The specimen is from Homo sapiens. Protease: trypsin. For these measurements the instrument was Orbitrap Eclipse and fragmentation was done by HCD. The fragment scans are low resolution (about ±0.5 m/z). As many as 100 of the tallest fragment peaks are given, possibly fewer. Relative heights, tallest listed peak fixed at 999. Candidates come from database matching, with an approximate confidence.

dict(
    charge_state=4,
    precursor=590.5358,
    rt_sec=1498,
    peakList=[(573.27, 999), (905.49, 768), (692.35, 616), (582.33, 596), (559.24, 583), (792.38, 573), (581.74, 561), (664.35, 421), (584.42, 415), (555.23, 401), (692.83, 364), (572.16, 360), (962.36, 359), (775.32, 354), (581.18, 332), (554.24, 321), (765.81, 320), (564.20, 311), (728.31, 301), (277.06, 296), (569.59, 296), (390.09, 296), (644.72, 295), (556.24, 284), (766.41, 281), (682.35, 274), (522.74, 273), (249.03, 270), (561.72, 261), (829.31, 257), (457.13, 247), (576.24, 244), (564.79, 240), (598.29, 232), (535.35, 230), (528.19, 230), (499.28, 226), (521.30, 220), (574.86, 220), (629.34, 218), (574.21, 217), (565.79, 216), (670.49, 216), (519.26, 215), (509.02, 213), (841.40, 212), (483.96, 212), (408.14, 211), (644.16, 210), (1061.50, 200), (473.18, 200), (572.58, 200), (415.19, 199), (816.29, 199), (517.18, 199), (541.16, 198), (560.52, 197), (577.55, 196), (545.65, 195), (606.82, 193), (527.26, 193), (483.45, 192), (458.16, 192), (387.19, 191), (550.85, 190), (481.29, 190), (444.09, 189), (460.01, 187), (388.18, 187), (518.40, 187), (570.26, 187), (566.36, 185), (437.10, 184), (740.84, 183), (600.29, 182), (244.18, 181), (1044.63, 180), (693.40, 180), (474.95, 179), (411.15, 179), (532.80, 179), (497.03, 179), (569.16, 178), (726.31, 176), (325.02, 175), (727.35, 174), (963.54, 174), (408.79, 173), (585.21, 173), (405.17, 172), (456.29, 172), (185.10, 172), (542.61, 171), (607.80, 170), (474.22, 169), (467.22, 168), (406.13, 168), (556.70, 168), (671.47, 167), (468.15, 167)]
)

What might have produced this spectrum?
GPRGEQGFM[+15.9949]GNTGPTGAVGDRGPK 99%

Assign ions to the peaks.
mz,ion
244.18,y2
457.13,y4
572.16,y5
629.34,y6
728.31,y7
606.82,y13++
692.35,y15++
765.81,y16++
682.35,b7
829.31,b8
816.29,b17++

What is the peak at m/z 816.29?
The ion at m/z 816.29 is b17++, corresponding to the first 17 residues (GPRGEQGFMGNTGPTGA), charge 2+.

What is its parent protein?
Collagen alpha-2(IV) chain (COL4A2, P08572), residues 1347 to 1370.

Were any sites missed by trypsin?
Yes, 2; the enzyme did not cut after R3 and R21.